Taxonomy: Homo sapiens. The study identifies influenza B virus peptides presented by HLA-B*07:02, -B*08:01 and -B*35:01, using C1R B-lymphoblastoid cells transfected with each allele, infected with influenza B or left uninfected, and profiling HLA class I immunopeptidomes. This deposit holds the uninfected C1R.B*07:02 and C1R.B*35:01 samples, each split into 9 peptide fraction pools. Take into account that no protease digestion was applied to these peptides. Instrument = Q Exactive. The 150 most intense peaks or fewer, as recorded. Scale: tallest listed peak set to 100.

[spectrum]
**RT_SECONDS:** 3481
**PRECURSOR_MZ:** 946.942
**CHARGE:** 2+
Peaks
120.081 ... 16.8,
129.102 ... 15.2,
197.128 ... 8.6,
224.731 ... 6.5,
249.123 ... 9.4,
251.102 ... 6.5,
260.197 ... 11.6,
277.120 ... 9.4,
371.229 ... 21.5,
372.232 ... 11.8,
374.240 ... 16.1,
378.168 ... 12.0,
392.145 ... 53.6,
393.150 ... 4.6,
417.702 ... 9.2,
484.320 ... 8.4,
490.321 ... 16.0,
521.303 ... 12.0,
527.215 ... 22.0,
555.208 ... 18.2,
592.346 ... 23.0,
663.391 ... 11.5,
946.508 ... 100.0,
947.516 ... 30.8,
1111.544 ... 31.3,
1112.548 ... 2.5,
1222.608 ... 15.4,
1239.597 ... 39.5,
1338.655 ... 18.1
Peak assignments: 260.197 y_2, 374.240 y_3, 521.303 y_4, 592.346 y_5, 1111.544 y_10, 1239.597 y_11, 1338.655 y_12, 277.120 b_2, 392.145 b_3, 555.208 b_4, 249.123 a_2, 527.215 a_4, 378.168 internal-DYV, 120.081 imm F, 393.150 b_3 13C, 1112.548 y_10 13C
Putative peptide: FEDYVQSM(+15.99)DVAAFNKI
Certainty: confident
Mods: oxidation on M8; Chemical formula: C85H125N19O28S; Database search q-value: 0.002; Measured neutral mass: 1891.869 Da; Residues whose order the peaks leave open: F1-E2, S7-A11, K15-I16